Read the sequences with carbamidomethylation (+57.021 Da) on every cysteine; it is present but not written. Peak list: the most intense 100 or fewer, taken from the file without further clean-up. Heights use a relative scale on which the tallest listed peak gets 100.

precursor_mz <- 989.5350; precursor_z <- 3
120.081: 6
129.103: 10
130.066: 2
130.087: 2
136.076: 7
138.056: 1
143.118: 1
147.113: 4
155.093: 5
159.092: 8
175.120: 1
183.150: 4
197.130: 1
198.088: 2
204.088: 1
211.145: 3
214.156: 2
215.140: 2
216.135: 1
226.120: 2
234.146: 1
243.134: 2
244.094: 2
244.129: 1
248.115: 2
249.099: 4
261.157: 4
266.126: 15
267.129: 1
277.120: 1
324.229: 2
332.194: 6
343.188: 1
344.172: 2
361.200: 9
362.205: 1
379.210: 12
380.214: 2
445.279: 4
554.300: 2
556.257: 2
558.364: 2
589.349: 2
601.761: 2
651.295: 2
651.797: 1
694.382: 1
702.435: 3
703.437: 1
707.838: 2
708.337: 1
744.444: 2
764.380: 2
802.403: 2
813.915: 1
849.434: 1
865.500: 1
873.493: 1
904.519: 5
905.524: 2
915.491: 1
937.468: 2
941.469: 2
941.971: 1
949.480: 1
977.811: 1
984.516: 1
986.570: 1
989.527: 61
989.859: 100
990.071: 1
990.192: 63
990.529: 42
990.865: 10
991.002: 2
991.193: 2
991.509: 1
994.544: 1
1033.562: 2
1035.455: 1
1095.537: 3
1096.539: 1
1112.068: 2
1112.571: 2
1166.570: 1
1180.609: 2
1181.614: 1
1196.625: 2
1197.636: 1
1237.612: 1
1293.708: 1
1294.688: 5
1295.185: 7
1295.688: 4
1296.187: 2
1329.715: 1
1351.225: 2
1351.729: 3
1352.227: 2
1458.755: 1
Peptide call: HQIPIIYEGELSKEEDVLEWLIANK (99%)
Modified residues: none
Formula: C136H212N32O42
Theoretical neutral mass: 2965.5437 Da
Matched intensity: 82%
Backbone bonds with an ion: 18 of 24
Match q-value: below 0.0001
Measured neutral mass: 2965.583 Da
Residues whose order the peaks leave open: H1-Q2, P4-I5, G9-E10, L11-K13, E15-D16
Interpreted peaks: 989.859 (precursor^3 M+1) | 990.192 (precursor^3 M+2) | 989.527 (precursor^3) | 990.529 (precursor^3 M+3) | 266.126 (b2) | 379.210 (b3) | 129.103 (y1-H2O) | 361.200 (b3-H2O) | 159.092 (W immonium) | 136.076 (Y immonium) | 1295.185 (y22^2 M+1) | 332.194 (y3) | 1294.688 (y22^2) | 1295.688 (y22^2 M+2) | 249.099 (b2-NH3) | 261.157 (y2) | 147.113 (y1) | 445.279 (y4) | 183.150 (internal IP-CO) | 211.145 (internal IP) | 702.435 (b6) | 1351.729 (y23^2 M+1) | 744.444 (y6) | 1112.571 (b19^2 M+1) | 130.087 (y1-NH3) | 324.229 (internal IPI) | 215.140 (internal EL-CO) | 380.214 (b3 M+1) | 558.364 (y5) | 589.349 (b5) | 248.115 (b2-H2O) | 1180.609 (b10) | 243.134 (internal EL) | 1351.225 (y23^2) | 1296.187 (y22^2 M+3) | 1112.068 (b19^2) | 1352.227 (y23^2 M+2) | 941.469 (b16^2) | 216.135 (internal SK) | 362.205 (b3-H2O M+1) | 267.129 (b2 M+1) | 986.570 (y8) | 873.493 (y7) | 1458.755 (y12) | 244.129 (y2-NH3) | 994.544 (b8) | 941.971 (b16^2 M+1) | 865.500 (b7) | 703.437 (b6 M+1) | 1181.614 (b10 M+1) | 1329.715 (y11)

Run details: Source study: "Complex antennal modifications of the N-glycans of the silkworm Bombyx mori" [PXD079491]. Origin (species): Bombyx mori. Digestion enzyme: trypsin. Run on Q Exactive HF, fragmented with HCD.